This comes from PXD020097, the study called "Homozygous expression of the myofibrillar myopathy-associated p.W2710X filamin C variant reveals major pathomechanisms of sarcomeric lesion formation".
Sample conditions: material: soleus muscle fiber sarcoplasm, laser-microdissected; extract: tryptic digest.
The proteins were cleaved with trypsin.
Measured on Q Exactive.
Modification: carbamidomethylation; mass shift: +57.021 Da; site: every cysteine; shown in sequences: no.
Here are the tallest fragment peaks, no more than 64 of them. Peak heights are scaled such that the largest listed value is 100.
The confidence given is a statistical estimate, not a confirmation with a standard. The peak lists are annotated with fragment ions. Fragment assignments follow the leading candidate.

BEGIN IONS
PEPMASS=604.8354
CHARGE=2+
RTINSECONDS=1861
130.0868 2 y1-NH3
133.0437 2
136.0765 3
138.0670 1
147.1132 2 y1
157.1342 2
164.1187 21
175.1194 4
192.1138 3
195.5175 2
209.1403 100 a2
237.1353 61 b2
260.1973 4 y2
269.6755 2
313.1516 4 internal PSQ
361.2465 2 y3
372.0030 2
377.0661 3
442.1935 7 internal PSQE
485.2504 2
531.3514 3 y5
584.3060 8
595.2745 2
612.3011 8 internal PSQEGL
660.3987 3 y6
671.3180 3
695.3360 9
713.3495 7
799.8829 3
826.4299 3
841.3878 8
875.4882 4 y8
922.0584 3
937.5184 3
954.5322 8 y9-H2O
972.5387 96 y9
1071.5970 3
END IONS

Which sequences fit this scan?
1) HVPSQEGLTLK | 99%

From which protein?
Obscurin (Obscn, A2AAJ9), residues 3393 to 3403.

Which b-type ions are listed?
b2.

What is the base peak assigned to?
m/z 209.1403 corresponds to a2, i.e. the first 2 residues (HV), charge 1+, minus CO.

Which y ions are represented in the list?
y1, y2, y3, y5, y6, y8 and y9.